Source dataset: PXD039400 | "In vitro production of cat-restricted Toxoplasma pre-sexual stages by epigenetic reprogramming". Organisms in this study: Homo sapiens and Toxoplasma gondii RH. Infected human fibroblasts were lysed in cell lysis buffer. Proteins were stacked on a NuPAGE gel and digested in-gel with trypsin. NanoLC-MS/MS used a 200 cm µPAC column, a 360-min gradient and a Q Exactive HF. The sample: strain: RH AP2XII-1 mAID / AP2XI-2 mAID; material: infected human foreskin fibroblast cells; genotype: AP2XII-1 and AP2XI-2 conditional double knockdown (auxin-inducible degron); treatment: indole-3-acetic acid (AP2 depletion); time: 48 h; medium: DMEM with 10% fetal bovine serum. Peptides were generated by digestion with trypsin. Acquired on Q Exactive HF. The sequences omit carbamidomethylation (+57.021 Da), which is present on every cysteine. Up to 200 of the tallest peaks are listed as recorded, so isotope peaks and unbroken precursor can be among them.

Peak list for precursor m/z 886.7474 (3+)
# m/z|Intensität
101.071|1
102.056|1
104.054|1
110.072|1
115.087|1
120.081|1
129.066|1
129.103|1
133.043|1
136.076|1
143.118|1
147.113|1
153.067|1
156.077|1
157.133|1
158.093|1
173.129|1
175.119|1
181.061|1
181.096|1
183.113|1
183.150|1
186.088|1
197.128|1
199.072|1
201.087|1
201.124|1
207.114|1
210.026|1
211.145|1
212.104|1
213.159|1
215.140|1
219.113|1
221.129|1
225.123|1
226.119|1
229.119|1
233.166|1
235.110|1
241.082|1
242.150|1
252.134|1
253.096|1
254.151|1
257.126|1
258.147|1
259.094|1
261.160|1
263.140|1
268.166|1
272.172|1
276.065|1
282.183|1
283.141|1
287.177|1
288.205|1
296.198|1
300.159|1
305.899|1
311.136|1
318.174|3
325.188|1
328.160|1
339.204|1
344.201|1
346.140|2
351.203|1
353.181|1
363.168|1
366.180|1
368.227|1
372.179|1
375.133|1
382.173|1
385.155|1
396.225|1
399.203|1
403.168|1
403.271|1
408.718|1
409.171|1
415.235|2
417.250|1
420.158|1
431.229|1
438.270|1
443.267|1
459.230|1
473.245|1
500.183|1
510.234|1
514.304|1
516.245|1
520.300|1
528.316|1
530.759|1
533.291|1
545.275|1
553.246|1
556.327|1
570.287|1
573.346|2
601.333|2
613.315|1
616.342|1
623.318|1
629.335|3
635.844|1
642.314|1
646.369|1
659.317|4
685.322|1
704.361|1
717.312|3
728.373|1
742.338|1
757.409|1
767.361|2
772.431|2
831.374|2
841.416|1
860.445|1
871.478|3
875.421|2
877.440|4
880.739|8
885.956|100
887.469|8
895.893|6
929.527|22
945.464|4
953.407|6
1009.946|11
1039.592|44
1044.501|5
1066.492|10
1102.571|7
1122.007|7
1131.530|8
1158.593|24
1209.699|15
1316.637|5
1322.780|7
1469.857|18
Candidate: QGAAAQLLDELDDEEDEAGDERLR
Confidence in the match: 90%
PTMs: none; Formula: C107H172N32O47; Precursor mass error: +5.7 ppm; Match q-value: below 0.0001; Order not shown by the fragments: Q1-G2, L11-D12, D13-E15, A18-D20, E21-R22
Ions assigned: {"1009.946": "y17²⁺", "1066.492": "y18²⁺", "880.739": "prec-H2O³⁺", "1122.007": "y19-NH3²⁺", "895.893": "y15²⁺", "953.407": "y16²⁺", "945.464": "y8", "717.312": "y12²⁺", "573.346": "y4", "831.374": "y14²⁺", "311.136": "b4-NH3", "623.318": "b7-NH3", "510.234": "b6-NH3", "175.119": "y1", "728.373": "y6-NH3", "382.173": "b5-NH3", "473.245": "y8²⁺", "257.126": "b3", "556.327": "y4-NH3", "287.177": "y4²⁺", "530.759": "y9²⁺", "399.203": "b5", "408.718": "y7²⁺", "186.088": "b2", "328.160": "b4", "288.205": "y2", "158.093": "a2", "101.071": "a1", "102.056": "Imm-E"}